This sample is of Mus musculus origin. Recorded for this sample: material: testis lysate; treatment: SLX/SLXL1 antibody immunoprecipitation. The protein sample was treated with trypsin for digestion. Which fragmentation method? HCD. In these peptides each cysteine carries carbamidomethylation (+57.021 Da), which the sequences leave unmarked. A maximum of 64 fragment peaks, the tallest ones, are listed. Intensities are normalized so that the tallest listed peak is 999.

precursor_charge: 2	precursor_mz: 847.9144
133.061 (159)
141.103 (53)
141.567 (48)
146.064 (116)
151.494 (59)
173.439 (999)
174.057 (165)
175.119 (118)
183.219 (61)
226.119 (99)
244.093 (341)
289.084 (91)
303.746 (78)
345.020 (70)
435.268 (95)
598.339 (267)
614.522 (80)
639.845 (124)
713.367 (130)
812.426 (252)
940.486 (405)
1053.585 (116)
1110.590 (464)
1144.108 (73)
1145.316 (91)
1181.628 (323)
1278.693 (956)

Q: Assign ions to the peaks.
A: y1 +R (175.12); y3 +IF (435.27); y4 +Y (598.34); y5 +D (713.37); y6 +V (812.43); y7 +Q (940.49); y8 +L (1053.59); y9 +G (1110.59); y10 +A (1181.63); y11 +P (1278.69); y11^2 (639.85); b1 +[Acetyl]-M (174.06); b2 +D (289.08); a1 (146.06); internal QP (226.12); internal DQ (244.09)

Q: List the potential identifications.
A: [Acetyl]-MDQPAGLQVDYIFR
Confidence: 99%
Competing matches: nothing close

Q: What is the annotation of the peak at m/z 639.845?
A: The ion y11^2 gives the peak at m/z 639.845; it corresponds to the last 11 residues (PAGLQVDYIFR), charge 2+.

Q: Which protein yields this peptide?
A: Centrosomal protein CCDC61 (Ccdc61, Q3UJV1), residues 1 to 14.

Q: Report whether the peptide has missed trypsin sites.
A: None present.